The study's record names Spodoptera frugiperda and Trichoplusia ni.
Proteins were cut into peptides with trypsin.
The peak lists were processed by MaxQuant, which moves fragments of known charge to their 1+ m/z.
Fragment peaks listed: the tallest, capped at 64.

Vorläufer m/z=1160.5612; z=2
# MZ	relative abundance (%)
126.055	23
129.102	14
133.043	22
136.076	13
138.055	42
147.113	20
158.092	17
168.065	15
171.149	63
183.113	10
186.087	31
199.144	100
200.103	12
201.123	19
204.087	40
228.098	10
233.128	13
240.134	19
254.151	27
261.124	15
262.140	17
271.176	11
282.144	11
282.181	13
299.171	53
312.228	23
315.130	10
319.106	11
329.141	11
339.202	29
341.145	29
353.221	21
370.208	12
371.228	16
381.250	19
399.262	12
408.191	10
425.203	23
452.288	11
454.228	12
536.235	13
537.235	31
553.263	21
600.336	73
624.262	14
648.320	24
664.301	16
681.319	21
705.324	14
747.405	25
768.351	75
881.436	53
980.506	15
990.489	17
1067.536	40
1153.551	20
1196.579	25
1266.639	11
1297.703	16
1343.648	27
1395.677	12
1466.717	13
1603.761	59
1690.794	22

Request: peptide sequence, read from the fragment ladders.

The precursor m/z of 1160.5612 at charge 2+ translates to a neutral mass of 2319.108 Da.

The y series is read from the C-terminus and starts from water plus a proton (19.018):
y1 147.113: +128.095 = K
y2 262.140: +115.027 = D
y3 425.203: +163.063 = Y
y4 553.263: +128.060 = Q
y5 681.319: +128.056 = Q
y6 768.351: +87.032 = S
y7 881.436: +113.085 = L/I
y8 980.506: +99.070 = V
y9 1067.536: +87.030 = S
y10 1196.579: +129.043 = E
y11 1343.648: +147.069 = F
y13 1603.761: +260.113 = perhaps L/I + M(+15.99), or P + Y (order unknown)
y14 1690.794: +87.033 = S
How far from the last y ion to MH+? 629.32 = a gap of unknown composition

Reading the b ions from the N-terminus, with a proton (1.007) as the start:
b2 199.144: +198.137 = maybe V + V
b3 312.228: +113.084 = L/I
b4 399.262: +87.034 = S

The complement of y 1690.794 lies 231.07 from b 399.262: perhaps A + C(+57.02) (order unknown)

These singly charged ions give only part of the sequence: [198.137]LS[231.07]S[260.113]FESVLSQQYDK. L stands for leucine or isoleucine, which have the same mass.

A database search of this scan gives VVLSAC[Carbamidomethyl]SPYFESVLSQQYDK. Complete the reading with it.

- VV: calculated 198.137, observed 198.137
- AC[Carbamidomethyl]: calculated 231.068, observed 231.07
- PY: calculated 260.116, observed 260.113
The whole peptide comes to 2319.109 Da, against 2319.108 measured.

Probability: 0.99
Peak labels: 199.144 b2, 768.351 y6, 171.149 a2, 1603.761 y13, 881.436 y7, 1067.536 y9, 537.235 int(PYFE), 1343.648 y11, 1196.579 y10, 425.203 y3, 312.228 b3, 1690.794 y14, 133.043 Imm-C(cam), 681.319 y5, 553.263 y4, 147.113 y1, 201.123 int(LS), 381.250 b4-H2O, 262.140 y2, 371.228 int(VLSA), 261.124 int(PY), 980.506 y8, 624.262 int(PYFES), 129.102 y1-H2O, 233.128 int(PY-CO), 536.235 y4-NH3, 136.076 Imm-Y, 399.262 b4, 452.288 b5-H2O, 319.106 int(SAC[Carbamidomethyl]), 408.191 int(PYF), 183.113 int(LS-H2O)